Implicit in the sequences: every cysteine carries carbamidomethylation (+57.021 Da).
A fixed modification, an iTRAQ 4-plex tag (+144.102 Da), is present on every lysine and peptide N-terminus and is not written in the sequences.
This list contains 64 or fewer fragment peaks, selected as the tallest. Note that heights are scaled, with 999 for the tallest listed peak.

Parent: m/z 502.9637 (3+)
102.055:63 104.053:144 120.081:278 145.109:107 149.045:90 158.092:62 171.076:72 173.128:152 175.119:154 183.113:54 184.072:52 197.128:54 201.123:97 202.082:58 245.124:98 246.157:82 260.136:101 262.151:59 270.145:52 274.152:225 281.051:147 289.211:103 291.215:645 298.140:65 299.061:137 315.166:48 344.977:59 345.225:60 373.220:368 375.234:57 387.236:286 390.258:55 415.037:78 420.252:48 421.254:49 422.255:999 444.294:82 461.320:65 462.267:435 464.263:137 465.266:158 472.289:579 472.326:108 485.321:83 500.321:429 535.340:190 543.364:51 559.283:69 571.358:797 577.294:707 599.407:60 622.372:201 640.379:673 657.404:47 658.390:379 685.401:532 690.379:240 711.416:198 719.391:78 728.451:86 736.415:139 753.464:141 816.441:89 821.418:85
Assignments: imm E 102.055; imm M 104.053; intact tag 145.109; internal-SI-CO 173.128; internal-SI-H2O 183.113; internal-NS-H2O 184.072; internal-SI 201.123; internal-NS 202.082; a(1) 246.157; b(1) 274.152; y(1) 291.215; internal-SIN 315.166; b(2) 387.236; y(2) 422.255; a(3) 472.326; b(3) 500.321; y(3) 535.340; a(4) 543.364; b(4) 571.358; y(4) 622.372; b(5)-H2O 640.379; b(5) 658.390; y(5)-NH3 719.391; y(5) 736.415; b(6)-H2O 753.464
Top candidate: ELLASINSLMK - 99%
Mods: only the fixed ones
Matched intensity: 51%
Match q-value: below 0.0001
Residues whose order the peaks leave open: none

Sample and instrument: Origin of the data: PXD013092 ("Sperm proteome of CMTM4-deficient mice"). Species: Mus musculus. Experimental condition: material: sperm; itraq mix: Cmtm4 knockout and wild type. Digestion of the proteins employed trypsin. Acquisition instrument: Q Exactive.